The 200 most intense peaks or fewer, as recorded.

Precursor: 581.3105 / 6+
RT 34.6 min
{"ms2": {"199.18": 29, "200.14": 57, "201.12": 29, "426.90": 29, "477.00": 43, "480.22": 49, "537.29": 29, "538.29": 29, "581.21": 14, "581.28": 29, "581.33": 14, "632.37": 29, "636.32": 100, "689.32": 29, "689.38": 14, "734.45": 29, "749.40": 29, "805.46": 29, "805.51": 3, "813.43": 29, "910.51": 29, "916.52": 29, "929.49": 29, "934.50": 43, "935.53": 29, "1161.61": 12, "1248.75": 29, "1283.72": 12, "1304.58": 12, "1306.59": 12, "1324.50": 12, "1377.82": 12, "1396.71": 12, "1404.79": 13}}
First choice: HSTPGVGLISPPPHHDIYSIEDLKQLLYDLK
ID confidence: toss-up
Ion assignments:
538.29	y4
689.38	y11^2
480.22	b5
636.32	b7
749.40	b8
1161.61	y19-H2O^2

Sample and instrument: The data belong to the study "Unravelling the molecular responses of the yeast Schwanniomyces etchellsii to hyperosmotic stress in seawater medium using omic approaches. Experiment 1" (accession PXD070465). The proteins were cleaved with trypsin. Note that the instrument was TripleTOF 6600+.